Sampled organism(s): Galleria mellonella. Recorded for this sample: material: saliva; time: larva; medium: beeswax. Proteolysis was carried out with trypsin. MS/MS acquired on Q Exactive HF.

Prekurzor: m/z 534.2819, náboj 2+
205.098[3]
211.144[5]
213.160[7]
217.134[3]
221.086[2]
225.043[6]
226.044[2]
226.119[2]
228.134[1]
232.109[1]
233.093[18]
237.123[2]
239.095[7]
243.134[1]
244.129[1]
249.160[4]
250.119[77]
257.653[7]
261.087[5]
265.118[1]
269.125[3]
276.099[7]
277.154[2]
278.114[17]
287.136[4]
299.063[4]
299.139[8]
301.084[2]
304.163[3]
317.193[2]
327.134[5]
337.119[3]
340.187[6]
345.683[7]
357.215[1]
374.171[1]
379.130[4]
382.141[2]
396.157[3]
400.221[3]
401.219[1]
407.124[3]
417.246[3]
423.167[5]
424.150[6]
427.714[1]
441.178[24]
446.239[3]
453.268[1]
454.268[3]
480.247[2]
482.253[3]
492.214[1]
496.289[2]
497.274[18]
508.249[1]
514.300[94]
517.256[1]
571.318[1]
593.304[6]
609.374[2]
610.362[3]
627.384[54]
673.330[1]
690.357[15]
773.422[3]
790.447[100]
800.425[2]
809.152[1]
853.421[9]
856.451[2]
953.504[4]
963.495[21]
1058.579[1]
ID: NYYLPLER (near certain, 99%)
PTMs: none
Elemental formula: C50H74N12O14
Mass error: +4.2 ppm
Explained intensity: 73%
Bond coverage: 6 of 7
Protein match: Inter-alpha-trypsin inhibitor heavy chain H4-like isoform X1 (LOC113522488, A0A6J3CFW0)
Protein positions: 669-676
Observed mass: 1066.549 Da
Order not fixed by the main ion series: E7-R8
Peak identities: 211.14 = int LP; 243.13 = int LE; 249.16 = int YL-CO; 250.12 = a2; 257.65 = y4²⁺; 261.09 = b2-NH3; 277.15 = int YL; 278.11 = b2; 287.14 = y2-NH3; 299.14 = int YY-CO; 304.16 = y2; 327.13 = int YY; 340.19 = int PLE; 400.22 = y3-NH3; 417.25 = y3; 423.17 = b3-H2O; 424.15 = b3-NH3; 441.18 = b3; 496.29 = y4-H2O; 497.27 = y4-NH3; 514.30 = y4; 609.37 = y5-H2O; 610.36 = y5-NH3; 627.38 = y5; 773.42 = y6-NH3; 790.45 = y6; 953.50 = y7